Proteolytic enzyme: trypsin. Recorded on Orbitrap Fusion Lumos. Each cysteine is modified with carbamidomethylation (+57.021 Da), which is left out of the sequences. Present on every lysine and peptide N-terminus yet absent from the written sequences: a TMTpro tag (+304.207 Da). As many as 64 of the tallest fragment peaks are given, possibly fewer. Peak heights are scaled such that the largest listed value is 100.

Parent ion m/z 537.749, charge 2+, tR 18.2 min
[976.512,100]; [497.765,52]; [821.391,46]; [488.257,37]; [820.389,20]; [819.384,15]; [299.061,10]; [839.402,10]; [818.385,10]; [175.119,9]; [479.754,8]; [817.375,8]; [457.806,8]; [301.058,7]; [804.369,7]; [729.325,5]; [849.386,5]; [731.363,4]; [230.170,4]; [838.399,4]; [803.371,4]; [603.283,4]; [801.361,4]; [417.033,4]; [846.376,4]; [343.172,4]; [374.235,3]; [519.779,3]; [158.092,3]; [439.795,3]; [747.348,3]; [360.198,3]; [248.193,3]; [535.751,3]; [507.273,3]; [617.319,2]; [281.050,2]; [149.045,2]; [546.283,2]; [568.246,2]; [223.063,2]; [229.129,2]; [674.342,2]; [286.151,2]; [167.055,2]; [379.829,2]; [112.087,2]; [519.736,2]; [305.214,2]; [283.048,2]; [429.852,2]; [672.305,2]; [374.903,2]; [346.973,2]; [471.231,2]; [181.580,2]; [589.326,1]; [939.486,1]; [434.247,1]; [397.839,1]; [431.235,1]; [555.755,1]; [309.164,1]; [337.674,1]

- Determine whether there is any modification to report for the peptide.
  Yes - phosphorylation on S1.

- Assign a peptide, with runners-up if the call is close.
  #1 S(ph)DGAGGAR 0.99

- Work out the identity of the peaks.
  175.119 -> y1+; 360.198 -> y4+; 431.235 -> y5+; 488.257 -> y6+; 603.283 -> y7+; 158.092 -> y1-NH3+; 229.129 -> y2-NH3+; 286.151 -> y3-NH3+; 343.172 -> y4-NH3+; 471.231 -> y6-NH3+; 546.283 -> b3-H3PO4+; 617.319 -> b4-H3PO4+; 674.342 -> b5-H3PO4+; 731.363 -> b6-H3PO4+; 112.087 -> imm R-NH3; 305.214 -> whole tag